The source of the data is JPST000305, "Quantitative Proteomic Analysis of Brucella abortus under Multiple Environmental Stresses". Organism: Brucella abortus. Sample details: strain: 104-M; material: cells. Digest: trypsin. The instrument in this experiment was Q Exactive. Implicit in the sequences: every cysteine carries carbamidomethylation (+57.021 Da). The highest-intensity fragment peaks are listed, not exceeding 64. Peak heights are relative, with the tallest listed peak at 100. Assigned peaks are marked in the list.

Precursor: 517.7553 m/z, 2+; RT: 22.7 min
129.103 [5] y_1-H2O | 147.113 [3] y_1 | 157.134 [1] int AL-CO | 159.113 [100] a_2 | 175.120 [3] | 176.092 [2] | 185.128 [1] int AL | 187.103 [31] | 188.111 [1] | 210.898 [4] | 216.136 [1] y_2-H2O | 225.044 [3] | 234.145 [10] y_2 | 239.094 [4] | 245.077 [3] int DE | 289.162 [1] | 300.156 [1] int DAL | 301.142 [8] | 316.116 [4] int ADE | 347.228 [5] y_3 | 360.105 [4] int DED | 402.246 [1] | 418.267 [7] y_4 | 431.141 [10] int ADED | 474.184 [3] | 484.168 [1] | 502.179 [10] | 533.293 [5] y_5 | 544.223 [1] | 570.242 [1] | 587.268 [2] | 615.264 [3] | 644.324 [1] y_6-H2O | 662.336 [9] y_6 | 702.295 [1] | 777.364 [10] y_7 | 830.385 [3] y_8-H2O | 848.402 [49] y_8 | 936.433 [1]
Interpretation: SVADEDALSK
Chance of being right: 99%
Molecular formula: C42H71N11O19; Mass error: +3.2 ppm; Share of listed intensity explained: 74%; Backbone bonds with an ion: 8 of 9; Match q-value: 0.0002; Taxon: Brucella abortus; Order not shown by the fragments: S1-V2